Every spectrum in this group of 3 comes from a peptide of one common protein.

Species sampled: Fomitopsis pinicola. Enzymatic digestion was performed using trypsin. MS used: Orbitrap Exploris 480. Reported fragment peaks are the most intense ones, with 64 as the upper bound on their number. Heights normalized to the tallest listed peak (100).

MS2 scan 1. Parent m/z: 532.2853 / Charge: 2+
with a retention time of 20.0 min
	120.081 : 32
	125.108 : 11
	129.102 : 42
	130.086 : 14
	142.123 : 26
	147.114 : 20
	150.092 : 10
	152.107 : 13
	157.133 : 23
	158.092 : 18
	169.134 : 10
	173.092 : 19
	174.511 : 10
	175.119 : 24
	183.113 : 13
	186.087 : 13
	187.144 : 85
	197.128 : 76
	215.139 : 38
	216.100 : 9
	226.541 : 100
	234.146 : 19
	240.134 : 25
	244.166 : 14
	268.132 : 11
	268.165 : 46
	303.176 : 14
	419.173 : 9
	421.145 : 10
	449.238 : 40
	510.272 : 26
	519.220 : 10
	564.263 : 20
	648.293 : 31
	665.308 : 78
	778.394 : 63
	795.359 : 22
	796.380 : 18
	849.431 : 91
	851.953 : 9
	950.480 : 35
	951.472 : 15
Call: LTALTDSQSK
Match confidence: secure
Other candidates: none close
Assignments: 147.11: y(1), 234.15: y(2), 449.24: y(4), 564.26: y(5), 665.31: y(6), 778.39: y(7), 849.43: y(8), 950.48: y(9), 215.14: b(2), 129.10: y(1)-H2O, 130.09: y(1)-NH3, 197.13: b(2)-H2O, 268.17: b(3)-H2O, 187.14: a(2), 173.09: internal-TA, 216.10: internal-SQ

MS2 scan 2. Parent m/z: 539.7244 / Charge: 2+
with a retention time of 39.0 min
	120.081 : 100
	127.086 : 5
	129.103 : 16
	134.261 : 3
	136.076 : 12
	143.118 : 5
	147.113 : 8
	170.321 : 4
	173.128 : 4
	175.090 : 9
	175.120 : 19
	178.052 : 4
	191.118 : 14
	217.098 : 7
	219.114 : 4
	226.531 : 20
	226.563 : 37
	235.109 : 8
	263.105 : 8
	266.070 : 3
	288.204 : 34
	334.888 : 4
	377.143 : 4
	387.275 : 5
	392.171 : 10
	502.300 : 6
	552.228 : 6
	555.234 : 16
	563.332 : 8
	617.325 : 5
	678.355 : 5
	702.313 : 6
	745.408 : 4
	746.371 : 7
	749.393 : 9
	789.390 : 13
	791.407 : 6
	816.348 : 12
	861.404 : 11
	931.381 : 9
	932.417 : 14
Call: FDNFYGC[+57.0215]R
Match confidence: secure
Other candidates: none close
Assignments: 175.12: y(1), 392.17: y(3), 555.23: y(4), 702.31: y(5), 816.35: y(6), 931.38: y(7), 263.11: b(2), 377.14: b(3), 235.11: a(2), 120.08: immonium F, 136.08: immonium Y

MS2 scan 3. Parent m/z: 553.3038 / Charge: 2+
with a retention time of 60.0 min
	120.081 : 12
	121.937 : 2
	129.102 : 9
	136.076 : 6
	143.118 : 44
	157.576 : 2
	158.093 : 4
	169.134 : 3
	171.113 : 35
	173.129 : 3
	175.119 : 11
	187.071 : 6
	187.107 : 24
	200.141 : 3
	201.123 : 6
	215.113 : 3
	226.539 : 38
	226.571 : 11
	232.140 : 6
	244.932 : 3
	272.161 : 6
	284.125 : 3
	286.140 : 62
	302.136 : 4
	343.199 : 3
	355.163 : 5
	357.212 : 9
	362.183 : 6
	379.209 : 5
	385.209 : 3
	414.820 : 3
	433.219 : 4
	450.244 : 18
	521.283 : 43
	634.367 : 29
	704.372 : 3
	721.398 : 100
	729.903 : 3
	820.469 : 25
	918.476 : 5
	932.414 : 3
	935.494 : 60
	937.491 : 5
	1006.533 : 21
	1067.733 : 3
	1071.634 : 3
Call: VADVSLAAFGR
Match confidence: secure
Other candidates: none close
Assignments: 175.12: y(1), 232.14: y(2), 379.21: y(3), 450.24: y(4), 521.28: y(5), 634.37: y(6), 721.40: y(7), 820.47: y(8), 935.49: y(9), 1006.53: y(10), 171.11: b(2), 286.14: b(3), 385.21: b(4), 158.09: y(1)-NH3, 215.11: y(2)-NH3, 362.18: y(3)-NH3, 433.22: y(4)-NH3, 704.37: y(7)-NH3, 918.48: y(9)-NH3, 143.12: a(2), 357.21: a(4), 173.13: internal-SL-CO, 187.07: internal-AD, 187.11: internal-VS, 201.12: internal-SL, 272.16: internal-SLA, 284.13: internal-DVS-H2O, 302.14: internal-DVS, 343.20: internal-SLAA, 120.08: immonium F

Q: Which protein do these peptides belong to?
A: Adenosylhomocysteinase (FOMPIDRAFT_1024815, S8F8I7, Fomitopsis schrenkii).

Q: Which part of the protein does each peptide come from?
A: VADVSLAAFGR (5-15), FDNFYGCR (187-194), LTALTDSQSK (404-413).

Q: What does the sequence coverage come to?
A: 29 of the 430 residues, or 7%.